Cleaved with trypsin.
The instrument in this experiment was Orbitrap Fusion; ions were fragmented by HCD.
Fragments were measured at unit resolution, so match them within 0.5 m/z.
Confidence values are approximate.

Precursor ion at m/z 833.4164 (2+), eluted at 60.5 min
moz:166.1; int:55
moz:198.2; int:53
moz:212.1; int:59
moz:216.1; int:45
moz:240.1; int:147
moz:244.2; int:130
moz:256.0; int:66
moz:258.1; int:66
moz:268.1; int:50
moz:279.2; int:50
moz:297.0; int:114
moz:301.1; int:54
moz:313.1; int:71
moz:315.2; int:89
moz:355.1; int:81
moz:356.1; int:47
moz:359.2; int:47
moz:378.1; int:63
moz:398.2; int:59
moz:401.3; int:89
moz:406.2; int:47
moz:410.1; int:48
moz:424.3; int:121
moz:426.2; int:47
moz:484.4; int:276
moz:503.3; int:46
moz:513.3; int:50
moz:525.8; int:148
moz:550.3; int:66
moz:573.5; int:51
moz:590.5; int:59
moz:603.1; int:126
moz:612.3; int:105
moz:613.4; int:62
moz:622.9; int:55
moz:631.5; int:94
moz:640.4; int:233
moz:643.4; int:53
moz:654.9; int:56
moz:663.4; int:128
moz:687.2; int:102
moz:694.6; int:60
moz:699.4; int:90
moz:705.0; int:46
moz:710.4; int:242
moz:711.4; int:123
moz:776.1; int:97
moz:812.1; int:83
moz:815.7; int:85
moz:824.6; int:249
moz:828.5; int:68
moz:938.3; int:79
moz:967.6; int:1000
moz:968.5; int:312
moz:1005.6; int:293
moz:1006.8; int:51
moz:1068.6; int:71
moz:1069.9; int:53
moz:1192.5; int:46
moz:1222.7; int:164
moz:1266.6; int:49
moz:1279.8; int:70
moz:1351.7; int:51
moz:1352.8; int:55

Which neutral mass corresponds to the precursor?
With 1.00728 as the proton mass, (m/z − 1.00728) × 2 = 1664.818 Da.

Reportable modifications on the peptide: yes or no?
Yes, it carries carbamidomethylation on C10.

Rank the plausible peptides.
ASVEGPGTPC[+57.0215]PPDLLR (99%)

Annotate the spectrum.
b3-H2O = 240.1, b3 = 258.1, a4 = 359.2, y3 = 401.3, b5-H2O = 426.2, y8 2+ = 484.4, a6 = 513.3, y11-H2O 2+ = 603.1, y11 2+ = 612.3, y12-H2O 2+ = 631.5, y12 2+ = 640.4, b8 = 699.4, y13 2+ = 705.0, y6 = 710.4, y6 isotope = 711.4, p-H2O 2+ = 824.6, y8 = 967.6, y8 isotope = 968.5, y9 = 1068.6, y11 = 1222.7, y12 = 1279.8

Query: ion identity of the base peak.
The ion observed at m/z 967.6 is y8. It represents the last 8 residues (PCPPDLLR), charge 1+.